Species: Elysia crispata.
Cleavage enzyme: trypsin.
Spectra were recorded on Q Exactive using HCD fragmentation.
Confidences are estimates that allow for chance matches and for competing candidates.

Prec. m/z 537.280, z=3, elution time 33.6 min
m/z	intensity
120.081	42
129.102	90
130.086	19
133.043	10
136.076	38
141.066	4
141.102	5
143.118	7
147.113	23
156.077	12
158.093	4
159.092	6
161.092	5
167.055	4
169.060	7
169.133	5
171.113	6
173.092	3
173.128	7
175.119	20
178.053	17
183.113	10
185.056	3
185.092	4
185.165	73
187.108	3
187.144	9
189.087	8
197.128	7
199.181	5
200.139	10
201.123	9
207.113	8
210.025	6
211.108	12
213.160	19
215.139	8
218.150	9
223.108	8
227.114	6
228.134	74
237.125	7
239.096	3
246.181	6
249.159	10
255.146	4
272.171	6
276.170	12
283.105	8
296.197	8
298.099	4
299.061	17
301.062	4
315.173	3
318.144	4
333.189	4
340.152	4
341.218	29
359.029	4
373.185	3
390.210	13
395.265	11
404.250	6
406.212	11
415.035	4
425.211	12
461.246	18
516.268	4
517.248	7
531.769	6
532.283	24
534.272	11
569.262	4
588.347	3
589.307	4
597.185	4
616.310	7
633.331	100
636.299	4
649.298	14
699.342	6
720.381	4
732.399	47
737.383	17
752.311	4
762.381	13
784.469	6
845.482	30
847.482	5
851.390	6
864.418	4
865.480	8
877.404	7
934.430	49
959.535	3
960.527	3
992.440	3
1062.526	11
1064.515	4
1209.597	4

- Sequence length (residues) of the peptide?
  It has 14 residues.

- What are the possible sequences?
  VLTSFKGDIDQC(cam)VK (0.99)

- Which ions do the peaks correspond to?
  120.081 → immonium F
129.102 → y1-H2O+
130.086 → y1-NH3+
133.043 → immonium C(cam)
147.113 → y1+
185.165 → a2+
213.160 → b2+
246.181 → y2+
296.197 → b3-H2O+
373.185 → y6-NH3++
406.212 → y3+
517.248 → y4-NH3+
531.769 → y9++
534.272 → y4+
649.298 → y5+
699.342 → y12++
762.381 → y6+
877.404 → y7+
934.430 → y8+
1062.526 → y9+
1209.597 → y10+

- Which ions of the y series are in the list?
  y1, y2, y3, y4, y5, y6, y7, y8, y9, y10 and y12.

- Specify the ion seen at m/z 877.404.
  It is y7+ at m/z 877.404: the last 7 residues (DIDQCVK), charge 1+.

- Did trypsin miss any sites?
  The sequence shows 1: after K6.

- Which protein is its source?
  Actin-related protein 2/3 complex subunit 5 (RRG08_027219, A0AAE1ED67), residues 72 to 85.